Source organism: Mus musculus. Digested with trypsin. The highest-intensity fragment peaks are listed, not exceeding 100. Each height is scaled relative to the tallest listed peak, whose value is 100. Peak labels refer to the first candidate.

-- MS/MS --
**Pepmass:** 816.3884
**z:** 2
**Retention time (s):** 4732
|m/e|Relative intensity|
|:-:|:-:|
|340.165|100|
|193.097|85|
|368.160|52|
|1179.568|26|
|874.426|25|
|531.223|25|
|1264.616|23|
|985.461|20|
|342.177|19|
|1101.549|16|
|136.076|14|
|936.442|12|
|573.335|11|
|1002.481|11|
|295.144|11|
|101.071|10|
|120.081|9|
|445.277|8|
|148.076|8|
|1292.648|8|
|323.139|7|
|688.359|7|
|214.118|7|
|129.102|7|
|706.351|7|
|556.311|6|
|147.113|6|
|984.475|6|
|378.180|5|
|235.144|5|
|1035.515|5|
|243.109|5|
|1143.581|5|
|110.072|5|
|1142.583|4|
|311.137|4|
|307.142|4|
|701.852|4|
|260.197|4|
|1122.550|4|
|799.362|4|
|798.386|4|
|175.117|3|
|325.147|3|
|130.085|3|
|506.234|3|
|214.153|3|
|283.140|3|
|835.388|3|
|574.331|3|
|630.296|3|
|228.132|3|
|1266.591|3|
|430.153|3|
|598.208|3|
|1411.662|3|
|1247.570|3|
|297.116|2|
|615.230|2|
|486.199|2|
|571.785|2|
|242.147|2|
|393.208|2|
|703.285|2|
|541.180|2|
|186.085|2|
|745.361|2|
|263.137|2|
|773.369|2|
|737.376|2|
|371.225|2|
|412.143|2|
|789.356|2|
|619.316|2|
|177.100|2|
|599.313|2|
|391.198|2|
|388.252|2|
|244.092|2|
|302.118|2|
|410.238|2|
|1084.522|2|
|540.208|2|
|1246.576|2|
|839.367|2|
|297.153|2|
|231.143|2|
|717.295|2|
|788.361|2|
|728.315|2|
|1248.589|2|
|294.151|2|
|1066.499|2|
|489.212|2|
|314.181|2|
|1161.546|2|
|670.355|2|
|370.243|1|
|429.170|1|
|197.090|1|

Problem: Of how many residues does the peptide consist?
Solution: Residues: 13.

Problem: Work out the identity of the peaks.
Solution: 147.113 (y1 +K) | 260.197 (y2 +L) | 388.252 (y3 +Q) | 445.277 (y4 +G) | 573.335 (y5 +Q) | 688.359 (y6 +D) | 874.426 (y8 +GE) | 1002.481 (y9 +Q) | 1101.549 (y10 +V) | 1264.616 (y11 +Y) | 706.351 (y12++ +F) | 368.160 (b2 +[+57.0215]-YF) | 531.223 (b3 +Y) | 630.296 (b4 +V) | 129.102 (y1-H2O) | 130.085 (y1-NH3) | 370.243 (y3-H2O) | 371.225 (y3-NH3) | 556.311 (y5-NH3) | 670.355 (y6-H2O) | 984.475 (y9-H2O) | 985.461 (y9-NH3) | 1084.522 (y10-NH3) | 193.097 (a1) | 340.165 (a2) | 186.085 (internal QG) | 228.132 (internal VQ) | 235.144 (internal YV-CO) | 244.092 (internal DQ) | 263.137 (internal YV) | 311.137 (internal FY) | 391.198 (internal YVQ) | 429.170 (internal DQGQ) | 430.153 (internal QGED) | 101.071 (imm(Q)) | 120.081 (imm(F)) | 136.076 (imm(Y))

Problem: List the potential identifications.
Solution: [+57.0215]-YFYVQGEDQGQLK
Confidence: 85%

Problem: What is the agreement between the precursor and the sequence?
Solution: From the calculated m/z, 816.3886, an error of -0.3 ppm follows.